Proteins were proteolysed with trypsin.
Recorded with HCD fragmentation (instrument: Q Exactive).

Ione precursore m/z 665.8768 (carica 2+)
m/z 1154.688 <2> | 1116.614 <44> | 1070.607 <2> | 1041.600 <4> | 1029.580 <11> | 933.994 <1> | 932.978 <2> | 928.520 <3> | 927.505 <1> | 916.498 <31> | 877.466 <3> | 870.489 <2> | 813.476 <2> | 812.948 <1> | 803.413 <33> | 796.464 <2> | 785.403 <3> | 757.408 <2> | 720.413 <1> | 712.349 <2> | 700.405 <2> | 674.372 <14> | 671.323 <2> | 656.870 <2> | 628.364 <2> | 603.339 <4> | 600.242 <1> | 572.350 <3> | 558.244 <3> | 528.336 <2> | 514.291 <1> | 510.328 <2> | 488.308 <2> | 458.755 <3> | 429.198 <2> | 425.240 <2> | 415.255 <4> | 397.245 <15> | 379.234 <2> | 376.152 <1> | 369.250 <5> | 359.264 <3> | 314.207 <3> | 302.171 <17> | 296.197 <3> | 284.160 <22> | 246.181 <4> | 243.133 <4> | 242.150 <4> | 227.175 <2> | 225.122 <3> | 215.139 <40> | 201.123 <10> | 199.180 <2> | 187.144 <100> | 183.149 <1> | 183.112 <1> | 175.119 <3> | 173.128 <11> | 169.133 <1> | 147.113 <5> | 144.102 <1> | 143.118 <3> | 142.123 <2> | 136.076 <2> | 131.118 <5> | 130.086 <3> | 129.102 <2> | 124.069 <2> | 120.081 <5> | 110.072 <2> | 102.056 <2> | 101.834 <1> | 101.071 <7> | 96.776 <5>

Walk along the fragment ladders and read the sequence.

Taking the precursor at m/z 665.8768 with its charge of 2+, we get a neutral mass of 1329.739 Da.

y-ion series, C-terminus onward, starting at 19.018 (water plus a proton):
y1 147.113: +128.095 = K
y2 246.181: +99.068 = V
y3 359.264: +113.083 = L/I
y4 488.308: +129.044 = E
y5 603.339: +115.031 = maybe D
y6 674.372: +71.033 = A
y7 803.413: +129.041 = E
y8 916.498: +113.085 = L/I
y9 1029.580: +113.082 = L/I
y10 1116.614: +87.034 = S
Whole peptide (MH+) minus the last y ion: 214.13 = tentatively L/I + T, order unknown

b series read N-terminus first; origin at a proton (1.007):
b2 215.139: +214.132 = tentatively L/I + T, order unknown
b3 302.171: +87.032 = S
b4 415.255: +113.084 = L/I
b5 528.336: +113.081 = L/I

Result: (214.132 Da)SLLEA(115.031 Da)ELVK, incomplete where a mass is shown. L is written for L/I.

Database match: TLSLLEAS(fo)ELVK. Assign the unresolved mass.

214.132 Da is TL, whose residues add up to 214.132.
115.031 Da is S(fo), whose residues add up to 115.027.
The whole peptide comes to 1329.739 Da, against 1329.739 measured.

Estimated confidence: fairly confident, 90%
Assigned peaks: 102.056 imm(E) | 129.102 y1-H2O | 130.086 y1-NH3 | 147.113 y1 | 173.128 int(LS-CO) | 183.112 int(LS-H2O) | 187.144 a2 | 199.180 int(LL-CO) | 201.123 int(LS) | 215.139 b2 | 225.122 int(LE-H2O) | 227.175 int(LL) | 243.133 int(LE) | 246.181 y2 | 284.160 b3-H2O | 296.197 int(LSL-H2O) | 302.171 b3 | 314.207 int(LSL) | 359.264 y3 | 397.245 b4-H2O | 415.255 b4 | 429.198 int(LEAS(fo)) | 458.755 y8 2+ | 488.308 y4 | 510.328 b5-H2O | 528.336 b5 | 603.339 y5 | 656.870 p-H2O 2+ | 674.372 y6 | 785.403 y7-H2O | 803.413 y7 | 916.498 y8 | 1029.580 y9 | 1116.614 y10